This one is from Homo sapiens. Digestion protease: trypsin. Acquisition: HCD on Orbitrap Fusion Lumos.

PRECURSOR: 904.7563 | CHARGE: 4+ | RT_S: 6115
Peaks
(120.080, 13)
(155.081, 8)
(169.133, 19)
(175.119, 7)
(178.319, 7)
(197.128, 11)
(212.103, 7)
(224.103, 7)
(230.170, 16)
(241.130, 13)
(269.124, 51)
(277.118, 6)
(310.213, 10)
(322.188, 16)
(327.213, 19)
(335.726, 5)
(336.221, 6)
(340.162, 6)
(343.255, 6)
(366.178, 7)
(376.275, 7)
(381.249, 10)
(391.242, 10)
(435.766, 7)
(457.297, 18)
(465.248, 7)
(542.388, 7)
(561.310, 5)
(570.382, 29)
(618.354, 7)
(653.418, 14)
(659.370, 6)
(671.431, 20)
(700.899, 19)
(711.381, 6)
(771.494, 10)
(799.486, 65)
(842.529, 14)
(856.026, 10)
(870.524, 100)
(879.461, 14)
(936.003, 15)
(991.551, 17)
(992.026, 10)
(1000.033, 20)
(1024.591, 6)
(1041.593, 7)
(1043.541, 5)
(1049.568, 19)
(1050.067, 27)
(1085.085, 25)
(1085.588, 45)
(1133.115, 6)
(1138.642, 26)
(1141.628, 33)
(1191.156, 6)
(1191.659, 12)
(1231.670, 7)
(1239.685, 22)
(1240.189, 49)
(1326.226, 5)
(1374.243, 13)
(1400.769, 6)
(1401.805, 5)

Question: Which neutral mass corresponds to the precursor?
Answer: 3614.996 Da, found by subtracting 1.00728 from the m/z and multiplying the difference by 4.

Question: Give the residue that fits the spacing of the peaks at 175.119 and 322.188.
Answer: Gap: 147.069 | Match: phenylalanine (F) | Residue mass: 147.068

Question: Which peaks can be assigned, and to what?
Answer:
175.119  y(1)
322.188  y(2)
711.381  y(5)
465.248  y(7)(2+)
700.899  y(9)(2+)
879.461  y(12)(2+)
936.003  y(13)(2+)
1000.033  y(14)(2+)
1049.568  y(15)(2+)
1085.085  y(16)(2+)
1141.628  y(17)(2+)
1191.156  y(18)(2+)
1239.685  y(19)(2+)
343.255  b(1)
457.297  b(3)
570.382  b(4)
671.431  b(5)
799.486  b(6)
870.524  b(7)
1024.591  b(9)
1138.642  b(10)
1133.115  y(17)-NH3(2+)
653.418  b(5)-H2O
542.388  a(4)
771.494  a(6)
842.529  a(7)
155.081  int PG
169.133  int PV-CO
197.128  int PV
212.103  int NP
269.124  int PGN
277.118  int EF
310.213  int PVL
340.162  int APGN
366.178  int FAF
381.249  int PVLA
120.080  immonium F
230.170  cleaved tag
1050.067  y(15)(2+) isotope
1085.588  y(16)(2+) isotope
1191.659  y(18)(2+) isotope
1240.189  y(19)(2+) isotope

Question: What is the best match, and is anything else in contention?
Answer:
* [+229.1629]-LGGLTQAPGNPVLAVQINQDK[+229.1629]NFAFLEFR: almost certain, 99%

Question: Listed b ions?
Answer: b1, b3, b4, b5, b6, b7, b9 and b10.

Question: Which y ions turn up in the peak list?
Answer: y1, y2, y5, y7, y9, y12, y13, y14, y15, y16, y17, y18 and y19.

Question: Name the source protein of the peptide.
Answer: Splicing factor U2AF 65 kDa subunit (U2AF2, P26368), residues 175 to 203.

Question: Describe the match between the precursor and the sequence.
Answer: The calculated m/z equals 904.7567; accordingly, the error equals -0.5 ppm.